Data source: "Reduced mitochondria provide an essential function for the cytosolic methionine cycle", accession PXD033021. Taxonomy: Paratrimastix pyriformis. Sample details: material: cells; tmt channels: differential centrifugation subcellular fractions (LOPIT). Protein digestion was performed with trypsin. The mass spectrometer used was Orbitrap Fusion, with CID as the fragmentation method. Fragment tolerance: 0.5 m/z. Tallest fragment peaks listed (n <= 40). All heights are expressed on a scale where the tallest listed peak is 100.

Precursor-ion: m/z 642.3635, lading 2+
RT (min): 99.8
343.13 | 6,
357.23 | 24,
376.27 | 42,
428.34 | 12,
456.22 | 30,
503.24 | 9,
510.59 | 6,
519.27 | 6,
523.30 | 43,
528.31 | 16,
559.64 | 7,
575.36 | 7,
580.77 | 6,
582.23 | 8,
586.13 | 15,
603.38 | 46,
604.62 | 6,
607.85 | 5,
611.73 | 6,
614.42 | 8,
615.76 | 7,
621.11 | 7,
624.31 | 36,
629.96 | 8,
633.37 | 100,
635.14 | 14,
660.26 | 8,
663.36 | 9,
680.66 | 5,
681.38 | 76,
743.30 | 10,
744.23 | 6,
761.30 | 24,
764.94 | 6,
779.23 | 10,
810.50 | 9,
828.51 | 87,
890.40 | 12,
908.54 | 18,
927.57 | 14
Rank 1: LDQVFGTFK[TMT6plex], 99%
Formula: C58[13C]4H95N12[15N]O16 | Calculated monoisotopic mass: 1282.7124 Da | Bonds covered: 7 of 8 | From protein: 60S ribosomal protein L4-B (PAPYR_3199, A0ABQ8UQ40) | Residues: 846-854 | Species: Paratrimastix pyriformis | Precursor neutral mass: 1282.712 Da | Order not fixed by the main ion series: L1-D2
Annotation:
376.27 → y1 +K[TMT6plex]
523.30 → y2 +F
624.31 → y3 +T
681.38 → y4 +G
828.51 → y5 +F
927.57 → y6 +V
528.31 → y7++ +Q
357.23 → b3 +LDQ
456.22 → b4 +V
603.38 → b5 +F
660.26 → b6 +G
761.30 → b7 +T
908.54 → b8 +F
663.36 → y4-H2O
810.50 → y5-H2O
743.30 → b7-H2O
890.40 → b8-H2O
575.36 → a5
586.13 → y8++ or b5-NH3
633.37 → precursor-H2O++